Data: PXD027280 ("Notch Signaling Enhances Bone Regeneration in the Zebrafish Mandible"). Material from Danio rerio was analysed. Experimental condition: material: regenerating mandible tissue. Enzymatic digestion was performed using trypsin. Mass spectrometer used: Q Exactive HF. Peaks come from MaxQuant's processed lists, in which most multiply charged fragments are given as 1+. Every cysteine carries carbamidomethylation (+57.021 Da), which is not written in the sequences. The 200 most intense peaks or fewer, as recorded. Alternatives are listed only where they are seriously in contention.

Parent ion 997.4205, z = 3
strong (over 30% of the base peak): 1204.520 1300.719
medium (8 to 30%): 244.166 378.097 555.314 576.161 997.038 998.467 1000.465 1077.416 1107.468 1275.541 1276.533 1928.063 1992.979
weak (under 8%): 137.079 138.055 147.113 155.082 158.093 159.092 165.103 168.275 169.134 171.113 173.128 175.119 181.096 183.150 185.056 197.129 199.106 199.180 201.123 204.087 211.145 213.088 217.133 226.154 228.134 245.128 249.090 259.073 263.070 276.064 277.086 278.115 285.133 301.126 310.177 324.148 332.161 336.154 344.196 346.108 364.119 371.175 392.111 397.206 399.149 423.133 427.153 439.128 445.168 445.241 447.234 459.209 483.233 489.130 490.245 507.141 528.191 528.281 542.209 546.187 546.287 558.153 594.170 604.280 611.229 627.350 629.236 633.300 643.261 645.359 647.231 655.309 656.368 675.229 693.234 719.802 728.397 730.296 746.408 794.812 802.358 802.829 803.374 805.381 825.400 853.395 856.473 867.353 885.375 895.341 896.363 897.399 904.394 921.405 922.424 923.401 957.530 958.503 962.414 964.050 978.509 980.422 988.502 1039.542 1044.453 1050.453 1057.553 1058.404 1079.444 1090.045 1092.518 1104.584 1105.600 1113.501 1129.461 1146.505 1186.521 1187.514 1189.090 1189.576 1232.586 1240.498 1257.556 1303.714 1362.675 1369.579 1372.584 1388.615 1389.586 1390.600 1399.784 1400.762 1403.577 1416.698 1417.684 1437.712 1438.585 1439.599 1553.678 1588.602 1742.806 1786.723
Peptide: TPHFCPLFCDYYNAPGECQWHYK
Match probability: 0.99
Chemical formula: C137H180N34O37S3 | Calculated mass: 2989.2411 Da | Precursor mass error: -0.5 ppm | Cleavages seen: 15 of 22 | Organism: Danio rerio | Precursor neutral mass: 2989.240 Da | Order not fixed by the main ion series: T1-P2, H3-F4, P6-L7, C9-D10, N13-A14, C18-W20
Peaks accounted for: {"147.11": "y1", "159.09": "Imm-W", "171.11": "a2", "181.10": "b2-H2O", "199.11": "b2", "310.18": "y2", "371.18": "int. CPL", "423.13": "int. FCD", "439.13": "int. CDY", "447.23": "y3", "483.23": "b4", "643.26": "b5", "719.80": "b11++", "853.40": "b7", "885.38": "b14-NH3++", "904.39": "y6-NH3", "921.41": "y6", "962.41": "b16-NH3++", "1000.47": "b8", "1050.45": "y7", "1107.47": "y8", "1186.52": "y9-H2O", "1187.51": "y9-NH3", "1204.52": "y9", "1257.56": "y10-H2O", "1275.54": "b10", "1372.58": "y11-NH3", "1389.59": "y11", "1438.59": "b11", "1439.60": "b11 isotope", "1786.72": "b14"}